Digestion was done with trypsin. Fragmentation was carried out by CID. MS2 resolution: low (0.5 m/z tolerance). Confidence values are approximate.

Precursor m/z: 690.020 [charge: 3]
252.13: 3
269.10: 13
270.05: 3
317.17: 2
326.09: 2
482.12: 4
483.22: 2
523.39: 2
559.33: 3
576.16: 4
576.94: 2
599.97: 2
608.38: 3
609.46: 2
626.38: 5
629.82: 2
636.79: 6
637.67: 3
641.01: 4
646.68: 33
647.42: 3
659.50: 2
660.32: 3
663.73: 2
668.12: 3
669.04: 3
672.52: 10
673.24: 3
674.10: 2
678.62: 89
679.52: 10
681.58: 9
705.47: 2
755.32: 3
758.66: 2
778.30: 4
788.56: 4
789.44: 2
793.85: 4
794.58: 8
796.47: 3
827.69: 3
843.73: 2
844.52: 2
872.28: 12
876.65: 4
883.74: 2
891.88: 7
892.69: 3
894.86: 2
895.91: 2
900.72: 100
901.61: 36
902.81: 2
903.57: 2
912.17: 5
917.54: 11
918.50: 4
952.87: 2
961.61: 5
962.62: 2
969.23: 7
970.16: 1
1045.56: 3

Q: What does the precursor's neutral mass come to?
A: First m/z − 1.00728, then × 3: 2067.038 Da.

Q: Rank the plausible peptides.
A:
  MHGGVAKDNLKEENVEAVK [0.99]

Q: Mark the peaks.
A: [(900.72, "y17++"), (646.68, "y18+++"), (269.10, "b2"), (872.28, "y16++"), (917.54, "y8"), (681.58, "b7"), (969.23, "y18++"), (961.61, "b18++"), (912.17, "b17++"), (788.56, "y7"), (918.50, "y8 iso1"), (876.65, "b16++"), (1045.56, "y9"), (796.47, "b8"), (659.50, "y6"), (789.44, "y7 iso1")]

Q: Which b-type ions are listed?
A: b2, b7, b8, b16, b17 and b18.

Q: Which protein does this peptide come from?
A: Formate--tetrahydrofolate ligase (fhs, A6QHR5), residues 336 to 354.

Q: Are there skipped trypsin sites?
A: 2 missed: after K7 and K11.